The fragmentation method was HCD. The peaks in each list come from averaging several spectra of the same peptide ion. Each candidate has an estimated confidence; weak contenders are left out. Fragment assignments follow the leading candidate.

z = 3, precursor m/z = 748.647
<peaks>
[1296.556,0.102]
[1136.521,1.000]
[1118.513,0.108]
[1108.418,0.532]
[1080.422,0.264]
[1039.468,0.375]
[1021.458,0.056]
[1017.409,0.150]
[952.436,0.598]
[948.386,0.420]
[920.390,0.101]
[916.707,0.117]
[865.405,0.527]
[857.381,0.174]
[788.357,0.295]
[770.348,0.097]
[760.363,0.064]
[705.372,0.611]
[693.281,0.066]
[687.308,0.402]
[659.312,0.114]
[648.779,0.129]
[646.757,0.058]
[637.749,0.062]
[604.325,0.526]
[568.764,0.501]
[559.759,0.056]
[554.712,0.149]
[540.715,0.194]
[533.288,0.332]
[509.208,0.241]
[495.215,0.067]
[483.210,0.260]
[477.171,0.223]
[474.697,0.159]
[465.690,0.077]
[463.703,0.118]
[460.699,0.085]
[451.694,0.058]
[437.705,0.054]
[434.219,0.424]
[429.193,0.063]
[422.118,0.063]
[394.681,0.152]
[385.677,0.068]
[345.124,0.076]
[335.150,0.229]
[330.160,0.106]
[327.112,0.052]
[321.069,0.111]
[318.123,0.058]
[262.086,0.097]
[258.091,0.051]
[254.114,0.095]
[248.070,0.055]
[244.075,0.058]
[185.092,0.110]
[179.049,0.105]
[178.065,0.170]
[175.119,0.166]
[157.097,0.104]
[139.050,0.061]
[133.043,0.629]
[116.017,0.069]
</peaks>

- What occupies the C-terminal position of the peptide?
  Arginine (R)

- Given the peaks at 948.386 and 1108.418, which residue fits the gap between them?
  The gap equals 160.032 and corresponds to cysteine (C) with carbamidomethylation, which has a residue mass of 160.031.

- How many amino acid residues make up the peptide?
  Residues: 18.

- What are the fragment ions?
  175.119 y1; 335.150 y2; 434.219 y3; 533.288 y4; 604.325 y5; 705.372 y6; 865.405 y7; 952.436 y8; 1039.468 y9; 1136.521 y10; 568.764 y10++; 1296.556 y11; 648.779 y11++; 321.069 b2; 477.171 b3; 687.308 b5; 788.357 b6; 394.681 b6++; 948.386 b7; 474.697 b7++; 1108.418 b8; 554.712 b8++; 646.757 b10++; 318.123 y2-NH3; 1021.458 y9-H2O; 1118.513 y10-H2O; 559.759 y10-H2O++; 770.348 b6-H2O; 385.677 b6-H2O++; 465.690 b7-H2O++; 637.749 b10-H2O++; 133.043 a1; 659.312 a5; 760.363 a6; 920.390 a7; 1080.422 a8; 157.097 PS-CO internal; 185.092 PS internal; 244.075 TC(cam)-H2O internal; 248.070 SC(cam) internal; 258.091 C(cam)P internal; 262.086 TC(cam) internal; 327.112 C(cam)PS-H2O internal; 345.124 C(cam)PS internal; 422.118 TC(cam)C(cam) internal

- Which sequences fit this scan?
  * C(cam)C(cam)RPITC(cam)C(cam)PSSC(cam)TAVVC(cam)R	0.99

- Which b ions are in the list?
  b2, b3, b5, b6, b7, b8 and b10.